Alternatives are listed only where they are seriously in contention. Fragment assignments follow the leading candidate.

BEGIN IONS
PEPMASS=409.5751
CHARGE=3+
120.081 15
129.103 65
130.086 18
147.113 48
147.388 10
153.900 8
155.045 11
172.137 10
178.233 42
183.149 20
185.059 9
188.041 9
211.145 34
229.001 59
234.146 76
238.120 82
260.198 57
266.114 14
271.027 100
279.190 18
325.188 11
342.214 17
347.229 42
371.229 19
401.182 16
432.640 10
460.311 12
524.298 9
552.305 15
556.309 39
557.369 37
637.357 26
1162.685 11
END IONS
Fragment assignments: {"129.103": "y1-H2O", "130.086": "y1-NH3", "147.113": "y1", "234.146": "y2", "279.190": "y5++", "325.188": "b3-NH3", "342.214": "b3", "347.229": "y3", "460.311": "y4", "556.309": "b5", "557.369": "y5"}
What it could be:
#1 KNVVDNPLISK: 0.99
PTMs: none
Theoretical neutral mass: 1225.7030 Da
Error: +0.4 ppm
Source protein: Uncharacterized protein LOC113503664 (LOC113503664, A0A7E5WL72)

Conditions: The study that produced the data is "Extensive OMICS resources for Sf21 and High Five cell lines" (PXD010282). Species in the dataset: Spodoptera frugiperda and Trichoplusia ni. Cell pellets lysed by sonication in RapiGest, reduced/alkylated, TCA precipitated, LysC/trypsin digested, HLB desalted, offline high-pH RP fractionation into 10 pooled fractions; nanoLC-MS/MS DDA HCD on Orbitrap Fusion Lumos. The sample: strain: High Five; material: cells; extract: tryptic peptides, high pH reversed-phase prefractionated; method: MaxQuant Andromeda peak list, HCD FTMS. Protein cleavage by trypsin. Charge deconvolution was applied to those fragments whose charge was readable.